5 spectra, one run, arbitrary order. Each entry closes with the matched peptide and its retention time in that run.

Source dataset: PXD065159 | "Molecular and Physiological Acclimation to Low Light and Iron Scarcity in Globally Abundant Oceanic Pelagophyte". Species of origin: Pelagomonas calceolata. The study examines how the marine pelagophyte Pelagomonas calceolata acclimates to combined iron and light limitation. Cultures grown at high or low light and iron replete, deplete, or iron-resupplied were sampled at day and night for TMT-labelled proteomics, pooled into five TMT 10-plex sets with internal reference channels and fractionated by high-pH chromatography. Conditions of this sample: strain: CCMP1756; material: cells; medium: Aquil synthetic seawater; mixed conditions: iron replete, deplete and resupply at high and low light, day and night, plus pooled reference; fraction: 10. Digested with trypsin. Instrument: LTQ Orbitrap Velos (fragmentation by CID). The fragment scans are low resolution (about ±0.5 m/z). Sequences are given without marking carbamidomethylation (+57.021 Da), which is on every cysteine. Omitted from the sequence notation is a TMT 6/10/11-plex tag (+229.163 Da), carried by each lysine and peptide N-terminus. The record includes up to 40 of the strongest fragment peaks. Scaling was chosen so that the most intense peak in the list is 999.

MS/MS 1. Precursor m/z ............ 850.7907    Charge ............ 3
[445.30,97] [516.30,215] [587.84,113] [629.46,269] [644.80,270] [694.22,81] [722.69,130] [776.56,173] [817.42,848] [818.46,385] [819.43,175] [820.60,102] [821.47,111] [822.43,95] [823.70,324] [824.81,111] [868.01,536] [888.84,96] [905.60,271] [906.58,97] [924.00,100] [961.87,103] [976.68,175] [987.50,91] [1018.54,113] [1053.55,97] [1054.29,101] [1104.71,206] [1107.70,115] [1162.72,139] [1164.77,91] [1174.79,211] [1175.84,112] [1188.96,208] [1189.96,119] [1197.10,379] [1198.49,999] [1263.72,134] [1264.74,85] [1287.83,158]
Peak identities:
817.42	y7
1174.79	y8 +K
1287.83	y9 +L
644.80	y9++
694.22	y10++ +V
722.69	y11++ +G
823.70	y13++ +AM
961.87	y15++ +FE
1053.55	y17++ +AL
445.30	b2 +NT
516.30	b3 +A
629.46	b4 +L
776.56	b5 +F
905.60	b6 +E
976.68	b7 +A
1107.70	b8 +M
1164.77	b9 +G
1263.72	b10 +V
1188.96	b18++
818.46	y7 13C
906.58	b6 13C
1175.84	y8 13C
1264.74	b10 13C
First choice: NTALFEAMGVLKPNECAAR (secure, 99%)
RT: 65.9 min

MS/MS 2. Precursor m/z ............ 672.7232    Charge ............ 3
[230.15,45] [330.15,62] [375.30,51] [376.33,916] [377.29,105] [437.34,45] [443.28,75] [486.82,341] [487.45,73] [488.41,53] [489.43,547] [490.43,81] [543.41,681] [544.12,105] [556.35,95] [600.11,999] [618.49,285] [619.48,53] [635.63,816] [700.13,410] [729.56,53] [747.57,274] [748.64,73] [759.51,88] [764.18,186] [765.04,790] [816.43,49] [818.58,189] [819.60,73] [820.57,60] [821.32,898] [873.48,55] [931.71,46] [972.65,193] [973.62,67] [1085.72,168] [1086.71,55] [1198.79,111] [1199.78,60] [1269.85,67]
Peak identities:
376.33	y1 +K
489.43	y2 +L
618.49	y3 +E
747.57	y4 +E
818.58	y5 +A
931.71	y6 +L
759.51	b5
816.43	b6 +G
873.48	b7 +G
437.34	b7++
972.65	b8 +V
486.82	b8++
1085.72	b9 +L
543.41	b9++
1198.79	b10 +L
600.11	b10++
1269.85	b11 +A
635.63	b11++
700.13	b12++ +E
821.32	b14++ +EL
729.56	y4-H2O
377.29	y1 13C
490.43	y2 13C
619.48	y3 13C
748.64	y4 13C
819.60	y5 13C
973.62	b8 13C
1086.71	b9 13C
1199.78	b10 13C
First choice: AACNIGGVLLAEELK (secure, 99%)
RT: 68.7 min

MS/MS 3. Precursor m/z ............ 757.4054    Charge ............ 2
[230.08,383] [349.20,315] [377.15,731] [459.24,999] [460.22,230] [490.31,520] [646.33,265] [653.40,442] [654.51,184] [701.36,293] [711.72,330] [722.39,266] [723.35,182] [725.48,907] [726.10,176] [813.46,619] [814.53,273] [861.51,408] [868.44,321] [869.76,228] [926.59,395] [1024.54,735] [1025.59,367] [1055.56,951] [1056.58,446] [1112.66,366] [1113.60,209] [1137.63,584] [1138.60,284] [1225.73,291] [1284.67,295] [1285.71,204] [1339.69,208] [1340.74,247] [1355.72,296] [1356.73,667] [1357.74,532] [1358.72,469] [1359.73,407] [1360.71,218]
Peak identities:
459.24	y4
701.36	y6 +IE
861.51	y7 +C
1024.54	y8 +Y
1137.63	y9 +L
377.15	b1 +F
490.31	b2 +L
653.40	b3 +Y
813.46	b4 +C
926.59	b5 +I
1055.56	b6 +E
1112.66	b7 +G
1225.73	b8 +I
1339.69	b9 +N
349.20	a1
460.22	y4 13C
654.51	b3 13C
814.53	b4 13C
1025.59	y8 13C
1056.58	b6 13C
1113.60	b7 13C
1138.60	y9 13C
First choice: FLYCIEGINR (secure, 99%)
RT: 66.6 min

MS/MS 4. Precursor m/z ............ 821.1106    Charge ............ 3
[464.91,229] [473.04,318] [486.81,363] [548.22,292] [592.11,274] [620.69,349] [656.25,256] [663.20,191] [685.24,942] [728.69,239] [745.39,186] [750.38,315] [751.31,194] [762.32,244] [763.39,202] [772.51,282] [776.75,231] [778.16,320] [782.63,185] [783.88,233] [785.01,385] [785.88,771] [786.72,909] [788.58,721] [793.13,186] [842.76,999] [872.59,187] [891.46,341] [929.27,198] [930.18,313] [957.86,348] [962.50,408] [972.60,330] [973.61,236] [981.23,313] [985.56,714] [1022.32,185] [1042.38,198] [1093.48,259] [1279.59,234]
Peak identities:
548.22	y4
663.20	y5 +D
762.32	y6 +V
891.46	y7 +E
962.50	y8 +A
1093.48	y9 +M
1279.59	y11 +GE
972.60	b6
486.81	b6++
592.11	b8++ +PL
620.69	b9++ +G
685.24	b10++ +E
750.38	b11++ +M
785.88	b12++ +A
957.86	b15++ +EVD
1022.32	b16++ +E
745.39	y13++ or y6-NH3
973.61	b6 13C
First choice: KVGAGTPLGEMAEVDELMR (secure, 99%)
RT: 67.9 min

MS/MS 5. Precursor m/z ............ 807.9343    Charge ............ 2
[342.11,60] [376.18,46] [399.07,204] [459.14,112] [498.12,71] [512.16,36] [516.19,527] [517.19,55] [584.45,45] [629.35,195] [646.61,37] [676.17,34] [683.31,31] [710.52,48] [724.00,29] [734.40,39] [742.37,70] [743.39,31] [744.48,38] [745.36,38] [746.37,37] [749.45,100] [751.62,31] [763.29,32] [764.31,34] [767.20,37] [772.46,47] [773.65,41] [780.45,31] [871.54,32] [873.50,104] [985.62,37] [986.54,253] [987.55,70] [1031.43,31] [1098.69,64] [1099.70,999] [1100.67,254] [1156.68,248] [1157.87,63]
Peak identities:
459.14	y4
516.19	y5 +G
629.35	y6 +L
742.37	y7 +L
871.54	y8 +E
1031.43	y9 +C
584.45	b4
744.48	b5 +C
873.50	b6 +E
986.54	b7 +L
1099.70	b8 +L
1156.68	b9 +G
517.19	y5 13C
743.39	y7 13C
987.55	b7 13C
1100.67	b8 13C
1157.87	b9 13C
First choice: GALLCELLGPDEV (secure, 99%)
RT: 76.0 min